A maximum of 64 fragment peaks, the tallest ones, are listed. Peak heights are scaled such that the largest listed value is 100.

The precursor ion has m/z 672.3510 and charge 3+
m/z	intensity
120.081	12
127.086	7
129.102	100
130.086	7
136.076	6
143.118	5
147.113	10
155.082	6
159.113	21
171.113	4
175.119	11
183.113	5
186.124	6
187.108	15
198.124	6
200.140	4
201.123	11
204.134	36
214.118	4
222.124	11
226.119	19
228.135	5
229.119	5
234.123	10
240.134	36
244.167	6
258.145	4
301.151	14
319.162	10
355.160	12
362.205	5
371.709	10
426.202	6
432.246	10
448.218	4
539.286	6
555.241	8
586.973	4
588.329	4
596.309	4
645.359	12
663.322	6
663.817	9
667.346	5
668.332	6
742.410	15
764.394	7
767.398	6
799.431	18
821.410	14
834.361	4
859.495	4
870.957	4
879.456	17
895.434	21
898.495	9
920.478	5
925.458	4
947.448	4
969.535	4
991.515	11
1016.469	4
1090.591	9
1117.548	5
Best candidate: EKPQEAEIVAVGPGGVIDGK plus a sodium ion in place of a proton (+21.982 Da), site not determined
Confidence in the match: high, 90%
Next best: none
Peak identities:
129.10 y1-H2O
130.09 y1-NH3
147.11 y1
186.12 y2-H2O
187.11 y2-NH3
204.13 y2
214.12 int(GGV)
228.14 int(AVG)
240.13 b2-H2O
258.15 b2
301.15 y3-H2O
319.16 y3
355.16 int(PQE)
371.71 y8²⁺
426.20 int(PQEA)
432.25 y4
539.29 int(PGGVID)
588.33 y6
645.36 y7
742.41 y8
799.43 y9
834.36 b7
879.46 y18²⁺
898.50 y10
947.45 b8
969.54 y11
1117.55 b10

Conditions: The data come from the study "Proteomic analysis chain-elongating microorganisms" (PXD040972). The peptides come from proteins digested with trypsin. Run on Q Exactive, fragmented with HCD.